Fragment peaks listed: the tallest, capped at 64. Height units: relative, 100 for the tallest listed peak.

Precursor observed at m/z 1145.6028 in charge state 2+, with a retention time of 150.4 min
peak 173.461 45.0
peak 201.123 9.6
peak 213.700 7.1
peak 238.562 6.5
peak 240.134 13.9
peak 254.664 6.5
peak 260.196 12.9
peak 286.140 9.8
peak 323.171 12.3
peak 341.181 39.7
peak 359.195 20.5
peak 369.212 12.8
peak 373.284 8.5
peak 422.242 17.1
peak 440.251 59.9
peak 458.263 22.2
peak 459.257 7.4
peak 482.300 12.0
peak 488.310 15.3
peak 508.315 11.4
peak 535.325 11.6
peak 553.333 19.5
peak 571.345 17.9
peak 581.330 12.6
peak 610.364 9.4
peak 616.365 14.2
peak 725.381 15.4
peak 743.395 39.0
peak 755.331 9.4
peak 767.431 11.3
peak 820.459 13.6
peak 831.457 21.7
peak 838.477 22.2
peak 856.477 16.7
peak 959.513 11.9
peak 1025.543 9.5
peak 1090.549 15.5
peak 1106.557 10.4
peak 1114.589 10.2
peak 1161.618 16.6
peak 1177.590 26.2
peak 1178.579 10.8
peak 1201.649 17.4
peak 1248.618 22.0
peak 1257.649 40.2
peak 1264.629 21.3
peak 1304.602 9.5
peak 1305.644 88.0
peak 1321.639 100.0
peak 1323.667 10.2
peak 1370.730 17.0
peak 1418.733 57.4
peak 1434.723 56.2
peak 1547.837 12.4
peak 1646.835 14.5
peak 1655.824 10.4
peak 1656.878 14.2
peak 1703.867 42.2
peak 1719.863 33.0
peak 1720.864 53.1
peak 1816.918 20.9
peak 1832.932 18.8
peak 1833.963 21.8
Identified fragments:
1321.639 y12
440.251 b5-H2O
1434.723 y13
1720.864 y16 isotope
1257.649 y12-CH4SO
341.181 b4-H2O
743.395 b8
1719.863 y16
1177.590 y10
458.263 b5
838.477 b9-H2O
1833.963 y17 isotope
831.457 y7
1264.629 y11
359.195 b4
553.333 b6-H2O
1832.932 y17
571.345 b6
1370.730 y13-CH4SO
856.477 b9
725.381 b8-H2O
488.310 y4
616.365 y5
240.134 b3-H2O
260.196 y2
1547.837 y14
959.513 y8
1178.579 y10 isotope
1106.557 y9
286.140 internal-LGD
201.123 internal-VT
1304.602 y12-NH3
610.364 b7-H2O
373.284 y3
Ranking:
#1 ASVTVLGDILGSAM(+15.99)QNTQDLLK: near certain, 99%
Modifications: oxidation on M14
Chemical formula: C97H168N26O35S
Cleavages seen: 15 of 21
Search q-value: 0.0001
Precursor neutral mass: 2289.191 Da

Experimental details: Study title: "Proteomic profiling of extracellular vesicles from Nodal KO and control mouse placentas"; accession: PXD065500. Biological source: Mus musculus. EVs from digested placenta isolated by size exclusion chromatography; proteins stacked in SDS-PAGE gel band, reduced, alkylated, trypsin digested; nanoLC EASY-Spray C18, 3 h gradient, Orbitrap Fusion, HCD. Experimental condition: material: placental extracellular vesicles; time: embryonic day 10.5; extract: size exclusion chromatography EVs, gel band. Enzyme: trypsin. Spectra were acquired on Orbitrap Fusion.